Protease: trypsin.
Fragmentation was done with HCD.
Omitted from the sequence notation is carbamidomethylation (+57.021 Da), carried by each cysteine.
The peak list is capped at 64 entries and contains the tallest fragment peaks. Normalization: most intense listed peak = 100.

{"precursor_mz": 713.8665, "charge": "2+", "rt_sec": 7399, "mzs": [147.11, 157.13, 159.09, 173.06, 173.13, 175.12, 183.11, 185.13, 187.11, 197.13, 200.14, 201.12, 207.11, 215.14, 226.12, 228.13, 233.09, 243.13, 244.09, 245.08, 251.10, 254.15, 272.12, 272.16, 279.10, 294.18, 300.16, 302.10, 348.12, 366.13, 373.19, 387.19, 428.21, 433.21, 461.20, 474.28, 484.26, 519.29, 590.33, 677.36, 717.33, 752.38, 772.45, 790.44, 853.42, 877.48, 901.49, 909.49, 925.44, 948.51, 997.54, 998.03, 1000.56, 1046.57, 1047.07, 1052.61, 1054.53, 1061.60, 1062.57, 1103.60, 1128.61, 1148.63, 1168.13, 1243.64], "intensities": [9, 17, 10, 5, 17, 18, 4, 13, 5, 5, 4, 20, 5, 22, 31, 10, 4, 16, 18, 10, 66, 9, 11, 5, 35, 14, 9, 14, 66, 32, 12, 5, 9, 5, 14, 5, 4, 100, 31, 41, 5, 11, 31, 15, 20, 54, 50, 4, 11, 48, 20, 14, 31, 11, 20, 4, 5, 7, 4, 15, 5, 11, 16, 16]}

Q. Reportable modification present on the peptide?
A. Nope.

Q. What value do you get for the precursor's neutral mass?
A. It is 1425.718 Da, since (m/z − 1.00728) × 2 gives that value.

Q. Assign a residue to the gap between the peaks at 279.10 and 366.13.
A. Measured gap 87.03 versus residue mass 87.03: a match to serine (S).

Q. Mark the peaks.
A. 147.11 y1, 157.13 int. LA-CO, 173.13 int. SL-CO, 183.11 int. SL-H2O, 185.13 int. LA, 201.12 int. SL, 226.12 int. PQ, 251.10 a2, 254.15 int. SLA-H2O, 272.16 int. SLA, 279.10 b2, 294.18 y2, 348.12 b3-H2O, 366.13 b3, 373.19 int. PQF, 461.20 b4-H2O, 519.29 y4, 590.33 y5, 677.36 y6, 790.44 y7, 877.48 y8, 948.51 y9, 1061.60 y10, 1148.63 y11

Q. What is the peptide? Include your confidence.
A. DYSLASLSAPQFK (99%)

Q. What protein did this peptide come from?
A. Exonuclease (B9G79_03145, A0A1Z3N582, Bdellovibrio bacteriovorus), residues 196 to 208.

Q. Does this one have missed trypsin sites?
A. No missed cleavages.